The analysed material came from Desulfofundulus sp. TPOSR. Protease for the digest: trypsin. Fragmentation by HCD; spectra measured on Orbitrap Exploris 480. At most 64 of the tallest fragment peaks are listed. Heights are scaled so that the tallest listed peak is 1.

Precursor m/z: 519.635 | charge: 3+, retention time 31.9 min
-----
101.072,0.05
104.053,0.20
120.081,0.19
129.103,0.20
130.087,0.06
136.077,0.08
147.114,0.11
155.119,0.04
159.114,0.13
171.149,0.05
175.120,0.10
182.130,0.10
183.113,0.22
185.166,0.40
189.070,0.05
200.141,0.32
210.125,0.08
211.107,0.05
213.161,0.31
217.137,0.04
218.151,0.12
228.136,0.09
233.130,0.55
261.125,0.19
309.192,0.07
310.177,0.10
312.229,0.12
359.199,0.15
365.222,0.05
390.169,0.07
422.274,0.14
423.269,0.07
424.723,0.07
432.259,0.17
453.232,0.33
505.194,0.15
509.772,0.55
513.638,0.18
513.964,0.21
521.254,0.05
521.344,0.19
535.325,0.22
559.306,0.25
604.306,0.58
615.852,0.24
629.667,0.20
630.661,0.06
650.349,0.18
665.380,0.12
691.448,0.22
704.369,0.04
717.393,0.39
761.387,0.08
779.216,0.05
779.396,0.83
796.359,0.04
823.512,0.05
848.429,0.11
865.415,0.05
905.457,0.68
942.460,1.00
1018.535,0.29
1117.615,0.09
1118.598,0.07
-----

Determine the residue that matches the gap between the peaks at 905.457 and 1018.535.
The difference is 113.078, which corresponds to leucine or isoleucine (L/I), residue mass 113.084.

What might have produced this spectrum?
QVVLVIGMLGDKER
Reliability: 0.99
Not ruled out: none in contention

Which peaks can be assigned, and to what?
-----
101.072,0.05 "a1"
104.053,0.20 "M immonium"
120.081,0.19 "unassigned"
129.103,0.20 "unassigned"
130.087,0.06 "unassigned"
136.077,0.08 "unassigned"
147.114,0.11 "unassigned"
155.119,0.04 "unassigned"
159.114,0.13 "unassigned"
171.149,0.05 "unassigned"
175.120,0.10 "y1"
182.130,0.10 "unassigned"
183.113,0.22 "unassigned"
185.166,0.40 "internal-VL-CO"
189.070,0.05 "internal-GM"
200.141,0.32 "a2"
210.125,0.08 "b2-H2O"
211.107,0.05 "b2-NH3"
213.161,0.31 "internal-VL"
217.137,0.04 "unassigned"
218.151,0.12 "unassigned"
228.136,0.09 "b2"
233.130,0.55 "unassigned"
261.125,0.19 "unassigned"
309.192,0.07 "b3-H2O"
310.177,0.10 "b3-NH3"
312.229,0.12 "internal-VVL"
359.199,0.15 "y6++"
365.222,0.05 "unassigned"
390.169,0.07 "unassigned"
422.274,0.14 "b4-H2O"
423.269,0.07 "unassigned"
424.723,0.07 "y7++"
432.259,0.17 "y3"
453.232,0.33 "y8++"
505.194,0.15 "unassigned"
509.772,0.55 "y9++"
513.638,0.18 "precursor-H2O+++"
513.964,0.21 "precursor-NH3+++"
521.254,0.05 "unassigned"
521.344,0.19 "b5-H2O"
535.325,0.22 "unassigned"
559.306,0.25 "y10++"
604.306,0.58 "y5"
615.852,0.24 "y11++"
629.667,0.20 "unassigned"
630.661,0.06 "unassigned"
650.349,0.18 "unassigned"
665.380,0.12 "y12++"
691.448,0.22 "b7-H2O"
704.369,0.04 "unassigned"
717.393,0.39 "y6"
761.387,0.08 "unassigned"
779.216,0.05 "unassigned"
779.396,0.83 "unassigned"
796.359,0.04 "unassigned"
823.512,0.05 "unassigned"
848.429,0.11 "y7"
865.415,0.05 "unassigned"
905.457,0.68 "y8"
942.460,1.00 "unassigned"
1018.535,0.29 "y9"
1117.615,0.09 "y10"
1118.598,0.07 "unassigned"
-----

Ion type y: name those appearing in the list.
y1, y3, y5, y6, y7, y8, y9, y10, y11 and y12.

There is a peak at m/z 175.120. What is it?
That peak, m/z 175.120, is y1: the last residue (R), charge 1+.